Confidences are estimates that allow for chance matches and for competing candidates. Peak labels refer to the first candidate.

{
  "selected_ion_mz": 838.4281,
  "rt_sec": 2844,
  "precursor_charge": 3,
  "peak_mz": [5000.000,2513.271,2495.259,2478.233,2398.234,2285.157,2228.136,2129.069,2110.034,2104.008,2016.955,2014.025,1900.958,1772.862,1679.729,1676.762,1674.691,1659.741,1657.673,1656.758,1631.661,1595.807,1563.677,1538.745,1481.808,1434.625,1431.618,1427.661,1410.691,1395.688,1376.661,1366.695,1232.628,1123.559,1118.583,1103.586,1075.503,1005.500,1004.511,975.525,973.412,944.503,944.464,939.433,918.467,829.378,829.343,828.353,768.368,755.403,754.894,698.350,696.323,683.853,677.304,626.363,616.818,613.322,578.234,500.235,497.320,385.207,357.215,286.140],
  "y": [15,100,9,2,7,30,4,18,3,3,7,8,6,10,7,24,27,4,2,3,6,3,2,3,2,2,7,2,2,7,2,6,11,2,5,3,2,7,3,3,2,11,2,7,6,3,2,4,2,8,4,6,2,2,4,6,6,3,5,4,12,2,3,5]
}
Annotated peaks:
  497.320 y4
  626.363 y5 +E
  755.403 y6 +E
  918.467 y7 +Y
  1005.500 y8 +S
  1118.583 y9 +L
  1410.691 y11 +EY
  1538.745 y12 +Q
  1772.862 y14 +PH
  1900.958 y15 +K
  2014.025 y16 +I
  2129.069 y17 +D
  2228.136 y18 +V
  2285.157 y19 +G
  2398.234 y20 +L
  286.140 b3 +DLG
  385.207 b4 +V
  500.235 b5 +D
  613.322 b6 +I
  975.525 b9 +KPH
  1103.586 b10 +Q
  1232.628 b11 +E
  616.818 b11^2+
  1395.688 b12 +Y
  698.350 b12^2+
  754.894 b13^2+ +L
  1595.807 b14 +S
  944.464 b16^2+ +YE
  2016.955 b17 +E
  357.215 a4
  2513.271 precursor
  768.368 int. PHQEYL
Proposed peptides:
1) DLGVDIKPHQEYLSYEEPPKR	0.99
Modifications: none | Formula: C113H173N29O36 | Error: +1.1 ppm | Bonds covered: 16 of 20 | Measured neutral mass: 2512.262 Da
Probably mixed in: FSNSDAIVYVGC[Carbamidomethyl]GER, 2+, precursor 837.38. Ions: y5 578.234, y6 677.304, y8 939.433, y10 1123.559

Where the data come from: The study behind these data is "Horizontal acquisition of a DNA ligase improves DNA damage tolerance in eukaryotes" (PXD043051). Species: Adineta vaga. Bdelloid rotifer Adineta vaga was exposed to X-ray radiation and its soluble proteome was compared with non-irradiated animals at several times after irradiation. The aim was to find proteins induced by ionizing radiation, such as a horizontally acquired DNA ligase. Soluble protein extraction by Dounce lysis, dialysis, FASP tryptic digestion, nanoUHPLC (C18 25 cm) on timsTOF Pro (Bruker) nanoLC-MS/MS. Sample conditions: material: whole animal soluble protein extract. The digesting enzyme was trypsin. The mass spectrometer was timsTOF Pro.